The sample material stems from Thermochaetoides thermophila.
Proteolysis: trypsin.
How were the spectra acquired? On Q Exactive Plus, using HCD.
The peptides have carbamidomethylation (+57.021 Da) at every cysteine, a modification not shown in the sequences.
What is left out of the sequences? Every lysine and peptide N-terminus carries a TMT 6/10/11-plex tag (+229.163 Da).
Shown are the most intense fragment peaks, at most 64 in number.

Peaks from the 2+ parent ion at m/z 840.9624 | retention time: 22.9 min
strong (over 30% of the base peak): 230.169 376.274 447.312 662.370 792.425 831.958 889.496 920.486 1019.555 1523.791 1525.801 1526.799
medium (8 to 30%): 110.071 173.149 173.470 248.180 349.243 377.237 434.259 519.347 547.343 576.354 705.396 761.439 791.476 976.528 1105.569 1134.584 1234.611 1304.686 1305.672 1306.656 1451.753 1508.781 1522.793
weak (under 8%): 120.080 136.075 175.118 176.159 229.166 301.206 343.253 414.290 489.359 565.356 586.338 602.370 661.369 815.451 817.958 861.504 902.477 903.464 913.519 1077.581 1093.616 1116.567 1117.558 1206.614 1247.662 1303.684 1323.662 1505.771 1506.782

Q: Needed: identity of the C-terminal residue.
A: Lysine, i.e. K.

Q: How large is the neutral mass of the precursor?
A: A neutral mass of 1679.910 Da follows from (m/z − 1.00728) × 2.

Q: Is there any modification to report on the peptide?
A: Nope.

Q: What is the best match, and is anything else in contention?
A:
- FGLDVQSEEAK [0.99]

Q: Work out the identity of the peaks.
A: immonium F 120.08, tag ion 230.17, a1 349.24, y1 376.27, b1 377.24, b2 434.26, y2 447.31, a3 519.35, b3 547.34, y3 576.35, b4 662.37, y4 705.40, b5 761.44, y5 792.43, p-H2O^2 831.96, a6 861.50, b6 889.50, y6-H2O 902.48, y6-NH3 903.46, y6 920.49, b7 976.53, y7 1019.56, a8 1077.58, b8 1105.57, y8-H2O 1116.57, y8-NH3 1117.56, y8 1134.58, a9 1206.61, b9 1234.61, y9 1247.66, y10 1304.69

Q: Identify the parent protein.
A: SAP domain-containing protein (CTHT_0068190, G0SH02, Chaetomium thermophilum), residues 167 to 177.

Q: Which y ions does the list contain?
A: y1, y2, y3, y4, y5, y6, y7, y8, y9 and y10.

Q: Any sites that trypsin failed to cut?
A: None.